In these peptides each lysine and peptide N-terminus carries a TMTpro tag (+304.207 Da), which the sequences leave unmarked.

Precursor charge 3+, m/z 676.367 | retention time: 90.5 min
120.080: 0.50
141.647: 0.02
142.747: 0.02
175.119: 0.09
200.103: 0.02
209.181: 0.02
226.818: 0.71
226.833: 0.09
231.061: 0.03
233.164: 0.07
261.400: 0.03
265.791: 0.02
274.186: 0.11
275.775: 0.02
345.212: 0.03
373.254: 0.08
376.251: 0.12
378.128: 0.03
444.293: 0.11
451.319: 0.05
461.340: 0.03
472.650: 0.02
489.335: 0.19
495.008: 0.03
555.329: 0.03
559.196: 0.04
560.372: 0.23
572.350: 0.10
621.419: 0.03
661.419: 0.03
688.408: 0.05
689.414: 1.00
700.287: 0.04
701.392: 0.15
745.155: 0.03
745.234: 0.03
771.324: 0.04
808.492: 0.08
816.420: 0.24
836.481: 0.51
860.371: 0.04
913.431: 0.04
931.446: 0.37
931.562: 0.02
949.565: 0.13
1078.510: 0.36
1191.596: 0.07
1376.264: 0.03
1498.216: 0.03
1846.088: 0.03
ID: ALAEFLFDDEQAVVR (confidence 0.90)
Modified residues: only the fixed ones
Formula: C86[13C]7H144N20[15N]2O28
Monoisotopic mass: 2026.0696 Da
Cleavages seen: 14 of 14
Protein match: Chaperone protein ClpB (clpB, Q6MIV0)
Fragment assignments: 120.080: immonium F, 175.119: y1, 200.103: QA internal, 231.061: DD internal, 274.186: y2, 373.254: y3, 376.251: b1, 378.128: FDD internal, 444.293: y4, 461.340: a2, 489.335: b2, 555.329: y5-NH3, 560.372: b3, 572.350: y5, 661.419: a4, 689.414: b4, 701.392: y6, 808.492: a5, 816.420: y7, 836.481: b5, 913.431: y8-H2O, 931.446: y8, 931.562: b6-H2O, 949.565: b6, 1078.510: y9, 1191.596: y10

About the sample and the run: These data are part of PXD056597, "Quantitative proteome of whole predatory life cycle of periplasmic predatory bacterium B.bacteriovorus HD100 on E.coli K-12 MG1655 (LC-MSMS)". Sample origin: Bdellovibrio bacteriovorus HD100. Recorded for this sample: strain: HD100 and K-12 MG1655; material: cell pellet; genotype: wild type; medium: Ca/HEPES buffer. enzyme=trypsin. The instrument in this experiment was Orbitrap Fusion Lumos.